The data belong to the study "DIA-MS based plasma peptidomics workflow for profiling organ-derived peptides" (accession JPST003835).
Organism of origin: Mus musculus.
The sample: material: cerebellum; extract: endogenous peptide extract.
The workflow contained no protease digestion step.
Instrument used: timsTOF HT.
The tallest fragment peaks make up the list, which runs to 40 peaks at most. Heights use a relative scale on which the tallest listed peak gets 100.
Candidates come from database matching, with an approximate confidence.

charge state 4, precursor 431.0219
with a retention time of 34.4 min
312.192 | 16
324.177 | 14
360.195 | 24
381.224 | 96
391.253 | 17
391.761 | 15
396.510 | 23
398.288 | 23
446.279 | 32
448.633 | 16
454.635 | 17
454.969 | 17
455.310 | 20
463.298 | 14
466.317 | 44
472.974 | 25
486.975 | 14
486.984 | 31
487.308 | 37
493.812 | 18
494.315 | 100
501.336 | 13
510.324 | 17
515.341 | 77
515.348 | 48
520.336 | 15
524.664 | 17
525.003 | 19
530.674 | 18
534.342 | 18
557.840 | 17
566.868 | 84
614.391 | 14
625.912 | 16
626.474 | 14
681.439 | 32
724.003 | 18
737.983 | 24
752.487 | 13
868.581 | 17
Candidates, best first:
- (pyro)-QLRLLQRLKTKPLM: 99%
Modified residues: cyclisation to pyroglutamate on the N-terminus
Share of listed intensity explained: 43%
Backbone bonds with an ion: 8 of 13
Measured neutral mass: 1720.058 Da
Residues whose order the peaks leave open: Q1-R3, L8-K9, T10-K11, L13-M14
Labelled peaks: 360.195 is y3, 381.224 is b3, 398.288 is int RLK, 446.279 is b7^2+, 486.984 is b12^3+, 493.812 is y8^2+, 494.315 is b4, 557.840 is y9^2+, 566.868 is b9^2+, 614.391 is y10^2+, 681.439 is b11^2+